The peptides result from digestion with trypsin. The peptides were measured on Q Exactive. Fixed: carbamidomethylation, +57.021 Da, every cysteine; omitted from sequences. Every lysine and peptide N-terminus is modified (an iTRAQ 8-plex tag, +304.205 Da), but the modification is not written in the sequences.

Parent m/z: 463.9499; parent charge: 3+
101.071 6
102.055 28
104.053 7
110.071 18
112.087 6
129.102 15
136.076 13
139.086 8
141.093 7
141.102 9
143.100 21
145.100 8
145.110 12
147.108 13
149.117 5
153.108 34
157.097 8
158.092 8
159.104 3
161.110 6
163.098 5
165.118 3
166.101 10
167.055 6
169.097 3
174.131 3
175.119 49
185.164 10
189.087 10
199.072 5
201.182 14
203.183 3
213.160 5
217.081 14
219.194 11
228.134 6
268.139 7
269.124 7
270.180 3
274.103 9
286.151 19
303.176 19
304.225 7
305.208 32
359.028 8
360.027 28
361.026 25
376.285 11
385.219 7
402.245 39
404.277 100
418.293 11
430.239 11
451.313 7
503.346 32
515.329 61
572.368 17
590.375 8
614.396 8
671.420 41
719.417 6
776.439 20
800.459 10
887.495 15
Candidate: VVSEGVLVQR
Probability correct: 99%
Elemental formula: C54[13C]7H108N17[15N]O18 | Calculated monoisotopic mass: 1388.8294 Da | Bonds covered: 9 of 9 | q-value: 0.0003 | Protein's organism: Ctenopharyngodon idella | Order not shown by the fragments: none
Fragment annotation: b1+ (404.277); y4+ (515.329); y1+ (175.119); y6+ (671.420); y3+ (402.245); b2+ (503.346); imm(E) (102.055); b5+ (776.439); y2+ (303.176); y2-NH3+ (286.151); b3-H2O+ (572.368); internal GV-CO (129.102); y8+ (887.495); internal SE (217.081); a1+ (376.285); y7+ (800.459); internal SE-CO (189.087); internal VL-CO (185.164); internal SEG (274.103); y5+ (614.396); y1-NH3+ (158.092); internal GV (157.097); b3+ (590.375); y3-NH3+ (385.219); internal VQ (228.134); b4+ (719.417); imm(Q) (101.071); imm(R-NH3) (112.087); internal VL (213.160); internal SE-H2O (199.072); internal GVL (270.180)